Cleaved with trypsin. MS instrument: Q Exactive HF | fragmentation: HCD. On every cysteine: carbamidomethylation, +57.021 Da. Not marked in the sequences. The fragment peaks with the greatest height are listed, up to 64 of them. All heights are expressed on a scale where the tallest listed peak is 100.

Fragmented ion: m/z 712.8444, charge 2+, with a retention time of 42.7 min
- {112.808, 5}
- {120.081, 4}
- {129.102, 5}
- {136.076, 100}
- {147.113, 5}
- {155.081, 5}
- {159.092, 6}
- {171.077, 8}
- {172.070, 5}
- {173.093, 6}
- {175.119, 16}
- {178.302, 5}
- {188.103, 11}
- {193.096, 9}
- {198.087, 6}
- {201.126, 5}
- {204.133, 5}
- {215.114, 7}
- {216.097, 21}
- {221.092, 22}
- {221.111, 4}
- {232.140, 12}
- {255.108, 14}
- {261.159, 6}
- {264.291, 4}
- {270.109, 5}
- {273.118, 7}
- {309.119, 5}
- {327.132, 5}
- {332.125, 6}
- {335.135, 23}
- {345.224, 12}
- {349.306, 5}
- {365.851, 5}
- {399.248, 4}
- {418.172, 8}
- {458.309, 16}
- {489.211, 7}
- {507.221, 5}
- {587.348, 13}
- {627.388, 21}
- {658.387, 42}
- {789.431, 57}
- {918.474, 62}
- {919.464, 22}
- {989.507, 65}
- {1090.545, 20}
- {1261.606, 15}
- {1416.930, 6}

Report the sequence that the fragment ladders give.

In neutral form, the 2+ precursor at m/z 712.8444 has a mass of 1423.674 Da.

y series, reading in from the C-terminus, initial value water plus a proton (19.018):
y1 175.119: +156.101 = R
y2 232.140: +57.021 = G
y3 345.224: +113.084 = L/I
y4 458.309: +113.085 = L/I
y5 587.348: +129.039 = E
y6 658.387: +71.039 = A
y7 789.431: +131.044 = M
y8 918.474: +129.043 = E
y9 989.507: +71.033 = A
From the last y ion to the intact peptide (MH+): 435.17 = an open gap

The b series goes from the N-terminus, and its starting value is a proton (1.007):
b2 221.092: +220.085 = possibly G + Y
b3 335.135: +114.043 = N
b5 507.221: +172.086 = possibly A + T

Given the precursor mass, the b ion at 335.135 and the y ion at 989.507 break bonds that are 101.05 apart: T

Putting the steps together: [220.085 Da]NTAEMAELLGR. This is not a full sequence. Mass does not tell L from I, so L stands for either.

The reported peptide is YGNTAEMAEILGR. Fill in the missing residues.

YG accounts for the 220.085 gap (calc. 220.085).
Peptide mass: 1423.677 Da (calculated).

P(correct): 99%
Ion assignments: 136.08: Y immonium | 155.08: internal TA-H2O | 172.07: internal GN | 173.09: internal TA | 175.12: y1 | 188.10: internal NT-CO | 193.10: a2 | 198.09: internal NT-H2O | 215.11: y2-NH3 | 216.10: internal NT | 221.09: b2 | 232.14: y2 | 255.11: internal GNT-H2O | 273.12: internal GNT | 332.13: internal AEM | 335.14: b3 | 345.22: y3 | 418.17: b4-H2O | 458.31: y4 | 489.21: b5-H2O | 507.22: b5 | 587.35: y5 | 658.39: y6 | 789.43: y7 | 918.47: y8 | 989.51: y9